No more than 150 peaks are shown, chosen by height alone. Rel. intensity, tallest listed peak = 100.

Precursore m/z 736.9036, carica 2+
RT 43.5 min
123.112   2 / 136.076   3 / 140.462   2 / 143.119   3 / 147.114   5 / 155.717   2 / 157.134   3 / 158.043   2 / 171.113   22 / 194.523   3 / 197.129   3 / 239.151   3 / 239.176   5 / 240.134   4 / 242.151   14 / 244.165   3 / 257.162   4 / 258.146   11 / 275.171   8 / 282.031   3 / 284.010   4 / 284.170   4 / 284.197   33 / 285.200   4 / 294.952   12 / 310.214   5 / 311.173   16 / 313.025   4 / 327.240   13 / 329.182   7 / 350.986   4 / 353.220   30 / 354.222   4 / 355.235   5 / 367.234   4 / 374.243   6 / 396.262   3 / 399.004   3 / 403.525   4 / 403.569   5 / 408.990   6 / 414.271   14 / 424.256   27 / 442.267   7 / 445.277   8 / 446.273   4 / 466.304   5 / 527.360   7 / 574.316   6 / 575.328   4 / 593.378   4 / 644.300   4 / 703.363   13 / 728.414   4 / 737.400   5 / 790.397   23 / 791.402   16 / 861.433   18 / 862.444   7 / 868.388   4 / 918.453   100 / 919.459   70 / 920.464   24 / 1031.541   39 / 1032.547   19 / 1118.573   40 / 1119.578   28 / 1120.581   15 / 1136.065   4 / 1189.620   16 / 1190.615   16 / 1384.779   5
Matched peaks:
147.11: y1
275.17: y2
374.24: y3
445.28: y4
574.32: y5
703.36: y6
790.40: y7
861.43: y8
918.45: y9
1031.54: y10
1118.57: y11
1189.62: y12
171.11: b2
284.20: b3
355.24: b4
442.27: b5
257.16: y2-H2O
258.15: y2-NH3
424.26: b5-H2O
143.12: a2
327.24: a4
414.27: a5
242.15: GLA internal
329.18: GLAS internal
285.20: b3 M+1
791.40: y7 M+1
862.44: y8 M+1
919.46: y9 M+1
920.46: y9 M+2
1032.55: y10 M+1
1119.58: y11 M+1
1120.58: y11 M+2
1190.62: y12 M+1
Top candidate: IGLASLGASEEAVQK (99%)
Theoretical neutral mass: 1471.7882 Da | Precursor mass error: +3.0 ppm | Intensity explained: 77% | Backbone bonds with an ion: 13 of 14 | Protein match: Tryptophan 5-hydroxylase 1 (TPH1, P17752) | Precursor neutral mass: 1471.793 Da | Residues whose order the peaks leave open: I1-G2

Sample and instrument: Organism(s): Homo sapiens. Spectra were acquired by HCD fragmentation.